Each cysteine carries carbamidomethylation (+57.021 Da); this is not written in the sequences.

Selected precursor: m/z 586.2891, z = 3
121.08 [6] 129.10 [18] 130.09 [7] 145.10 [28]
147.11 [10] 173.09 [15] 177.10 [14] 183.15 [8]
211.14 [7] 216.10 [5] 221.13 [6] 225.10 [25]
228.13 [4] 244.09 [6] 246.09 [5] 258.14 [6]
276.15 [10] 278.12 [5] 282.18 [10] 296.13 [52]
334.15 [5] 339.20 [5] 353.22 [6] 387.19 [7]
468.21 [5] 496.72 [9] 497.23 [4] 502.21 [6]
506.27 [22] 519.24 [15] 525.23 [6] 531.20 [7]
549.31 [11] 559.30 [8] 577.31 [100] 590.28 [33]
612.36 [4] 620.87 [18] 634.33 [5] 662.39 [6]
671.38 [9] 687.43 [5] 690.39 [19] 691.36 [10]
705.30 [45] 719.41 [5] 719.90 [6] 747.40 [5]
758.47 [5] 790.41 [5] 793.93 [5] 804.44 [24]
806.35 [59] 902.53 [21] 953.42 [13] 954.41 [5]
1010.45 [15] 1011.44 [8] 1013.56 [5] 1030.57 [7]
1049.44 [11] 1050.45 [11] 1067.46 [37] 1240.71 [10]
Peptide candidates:
1) SHAPLAIGGFTDANEEK (0.99)
Formula: C76H117N21O27
Precursor error: +1.5 ppm
Matched intensity: 70%
Protein match: YthA (BATR1942_13150, A0ABM5M0K8)
Protein positions: 264-280
Protein's organism: Bacillus atrophaeus
Precursor neutral mass: 1755.845 Da
Ion assignments: 129.10 (y1-H2O) | 130.09 (y1-NH3) | 147.11 (y1) | 183.15 (int. PL-CO) | 211.14 (int. PL) | 216.10 (int. NE-CO) | 225.10 (b2) | 228.13 (int. IGG) | 244.09 (int. NE) | 258.14 (y2-H2O) | 276.15 (y2) | 278.12 (b3-H2O) | 282.18 (int. APL) | 296.13 (b3) | 353.22 (int. APLA) | 387.19 (y3-H2O) | 468.21 (y8-H2O++) | 496.72 (y9-H2O++) | 502.21 (y4-NH3) | 506.27 (b5) | 519.24 (y4) | 525.23 (y10-H2O++) | 559.30 (b6-H2O) | 577.31 (b6) | 590.28 (y5) | 690.39 (b7) | 705.30 (y6) | 804.44 (b9) | 806.35 (y7) | 953.42 (y8) | 1049.44 (y10-H2O) | 1050.45 (y10-H2O iso1) | 1067.46 (y10)

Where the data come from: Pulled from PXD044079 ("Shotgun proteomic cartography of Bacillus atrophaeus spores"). Sample from Bacillus atrophaeus ATCC 9372. Sample conditions: strain: ATCC 9372; material: spores; extract: SDS-PAGE single band, trypsin digest. Protein digestion was performed with trypsin. Instrument of acquisition: Q Exactive HF.